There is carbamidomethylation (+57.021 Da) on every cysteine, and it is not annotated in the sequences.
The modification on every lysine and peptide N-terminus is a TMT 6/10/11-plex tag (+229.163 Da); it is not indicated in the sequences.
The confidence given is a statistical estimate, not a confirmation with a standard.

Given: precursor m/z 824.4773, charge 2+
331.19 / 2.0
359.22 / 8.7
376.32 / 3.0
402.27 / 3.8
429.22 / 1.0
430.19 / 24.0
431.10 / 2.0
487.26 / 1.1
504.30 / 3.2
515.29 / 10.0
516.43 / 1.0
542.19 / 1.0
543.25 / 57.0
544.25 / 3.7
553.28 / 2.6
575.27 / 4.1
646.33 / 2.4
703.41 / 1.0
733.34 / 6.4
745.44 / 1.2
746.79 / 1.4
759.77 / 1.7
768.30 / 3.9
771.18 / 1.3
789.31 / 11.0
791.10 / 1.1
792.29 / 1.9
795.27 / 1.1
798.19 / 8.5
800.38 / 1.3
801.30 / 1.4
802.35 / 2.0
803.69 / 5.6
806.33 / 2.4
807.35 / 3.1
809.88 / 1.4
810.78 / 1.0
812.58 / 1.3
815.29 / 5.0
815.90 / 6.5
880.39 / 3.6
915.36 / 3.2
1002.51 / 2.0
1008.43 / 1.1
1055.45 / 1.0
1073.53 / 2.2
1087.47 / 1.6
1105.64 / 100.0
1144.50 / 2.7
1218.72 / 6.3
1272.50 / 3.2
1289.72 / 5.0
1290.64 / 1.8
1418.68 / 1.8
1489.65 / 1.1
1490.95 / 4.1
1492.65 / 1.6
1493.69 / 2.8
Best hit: EAIPQFSAAQK
ID confidence: 0.99
Other contenders: none
Intensity explained: 76%
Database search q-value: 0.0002
From protein: Protein tweety homolog 1 (Ttyh1, Q9D3A9)
Protein positions: 335-345
Taxon: Mus musculus
Neutral mass: 1646.940 Da
Residues whose order the peaks leave open: P4-Q5
Peak identities: 376.32: y1 +K, 504.30: y2 +Q, 575.27: y3 +A, 646.33: y4 +A, 733.34: y5 +S, 880.39: y6 +F, 1105.64: y8 +PQ, 553.28: y8 2+, 1218.72: y9 +I, 1289.72: y10 +A, 359.22: b1 +E, 430.19: b2 +A, 543.25: b3 +I, 768.30: b5 +PQ, 915.36: b6 +F, 1002.51: b7 +S, 1073.53: b8 +A, 1144.50: b9 +A, 331.19: a1, 402.27: a2, 515.29: a3, 431.10: b2 isotope, 544.25: b3 isotope, 1290.64: y10 isotope

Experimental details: Organism of origin: Mus musculus. Digestion was done with trypsin. Fragmentation by CID. The fragment scans are low resolution (about ±0.5 m/z).